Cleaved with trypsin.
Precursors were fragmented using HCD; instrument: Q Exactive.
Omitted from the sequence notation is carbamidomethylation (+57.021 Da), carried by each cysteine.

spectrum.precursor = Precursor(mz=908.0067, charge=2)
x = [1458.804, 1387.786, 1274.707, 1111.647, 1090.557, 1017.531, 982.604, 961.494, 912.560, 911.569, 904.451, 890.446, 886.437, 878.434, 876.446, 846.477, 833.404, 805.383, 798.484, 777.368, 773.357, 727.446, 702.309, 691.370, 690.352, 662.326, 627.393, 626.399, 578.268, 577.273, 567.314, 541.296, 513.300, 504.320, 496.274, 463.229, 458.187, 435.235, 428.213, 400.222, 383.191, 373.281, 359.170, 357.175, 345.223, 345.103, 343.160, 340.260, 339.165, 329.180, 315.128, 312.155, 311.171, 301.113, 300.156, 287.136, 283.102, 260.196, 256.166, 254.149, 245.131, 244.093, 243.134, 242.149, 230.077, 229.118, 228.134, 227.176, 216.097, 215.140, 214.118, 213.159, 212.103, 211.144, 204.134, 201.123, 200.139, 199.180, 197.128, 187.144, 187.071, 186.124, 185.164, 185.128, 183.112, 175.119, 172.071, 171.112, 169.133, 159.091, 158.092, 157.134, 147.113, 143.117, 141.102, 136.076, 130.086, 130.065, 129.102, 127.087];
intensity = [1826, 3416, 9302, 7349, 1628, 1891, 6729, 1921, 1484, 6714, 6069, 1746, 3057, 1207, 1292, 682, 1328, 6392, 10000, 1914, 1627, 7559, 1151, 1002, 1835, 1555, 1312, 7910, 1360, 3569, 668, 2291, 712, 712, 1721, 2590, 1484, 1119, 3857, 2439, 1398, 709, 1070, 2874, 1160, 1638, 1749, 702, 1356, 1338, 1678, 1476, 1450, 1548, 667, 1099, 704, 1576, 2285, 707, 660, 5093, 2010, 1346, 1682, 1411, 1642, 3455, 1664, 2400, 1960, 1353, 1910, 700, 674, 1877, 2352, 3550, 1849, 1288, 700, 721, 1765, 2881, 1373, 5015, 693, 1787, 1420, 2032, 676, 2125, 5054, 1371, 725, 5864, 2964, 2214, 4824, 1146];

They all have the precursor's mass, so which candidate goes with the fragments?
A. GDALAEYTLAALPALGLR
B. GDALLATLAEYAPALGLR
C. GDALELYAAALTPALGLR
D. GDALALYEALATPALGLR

Choice D (GDALALYEALATPALGLR).

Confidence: 0.99
Identified fragments: imm Y = 136.08 | int LG-CO = 143.12 | int AL-CO = 157.13 | y1-NH3+ = 158.09 | int LG = 171.11 | y1+ = 175.12 | int AL = 185.13 | int DA = 187.07 | a3+ = 216.10 | int ALG = 242.15 | b3+ = 244.09 | int ALA = 256.17 | int DAL = 300.16 | a4+ = 329.18 | b4-H2O+ = 339.17 | y3+ = 345.22 | b4+ = 357.18 | a5+ = 400.22 | b5+ = 428.21 | a6+ = 513.30 | b6+ = 541.30 | y6+ = 626.40 | y7+ = 727.45 | y8+ = 798.48 | b8+ = 833.40 | a9+ = 876.45 | b9-H2O+ = 886.44 | b9+ = 904.45 | y9+ = 911.57 | y10+ = 982.60 | b10+ = 1017.53 | y11+ = 1111.65 | y12+ = 1274.71 | y13+ = 1387.79